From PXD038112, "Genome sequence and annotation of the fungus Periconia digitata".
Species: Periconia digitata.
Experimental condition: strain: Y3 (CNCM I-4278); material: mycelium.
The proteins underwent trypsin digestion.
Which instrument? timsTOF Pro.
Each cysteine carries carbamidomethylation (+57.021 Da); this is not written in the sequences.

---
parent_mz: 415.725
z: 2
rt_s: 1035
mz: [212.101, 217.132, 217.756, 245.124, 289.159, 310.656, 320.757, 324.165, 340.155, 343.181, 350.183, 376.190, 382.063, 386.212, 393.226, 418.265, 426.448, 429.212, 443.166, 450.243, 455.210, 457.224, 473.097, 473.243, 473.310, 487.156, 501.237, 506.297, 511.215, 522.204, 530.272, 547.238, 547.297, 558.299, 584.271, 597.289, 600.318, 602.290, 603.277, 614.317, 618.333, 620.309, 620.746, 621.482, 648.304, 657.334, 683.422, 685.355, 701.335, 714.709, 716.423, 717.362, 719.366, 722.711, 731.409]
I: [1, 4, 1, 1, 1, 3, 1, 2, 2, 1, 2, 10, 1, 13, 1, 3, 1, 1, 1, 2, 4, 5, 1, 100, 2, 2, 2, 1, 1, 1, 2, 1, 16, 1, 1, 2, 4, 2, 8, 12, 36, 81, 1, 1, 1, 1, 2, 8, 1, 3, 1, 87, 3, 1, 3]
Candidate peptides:
  LPFPSNR, probability 99%
Mods: none; Elemental formula: C38H59N11O10; Matched intensity: 66%; Protein: Ferric oxidoreductase domain-containing protein (PDIGIT_LOCUS2291, A0A9W4XQR3); Order not fixed by the main ion series: N6-R7
Ions assigned: int. PF-CO = 217.132 | int. PF = 245.124 | y2 = 289.159 | y5++ = 310.656 | y6-H2O++ = 350.183 | y3 = 376.190 | int. PFPS = 429.212 | y4 = 473.243 | y5-NH3 = 603.277 | y5 = 620.309 | y6 = 717.362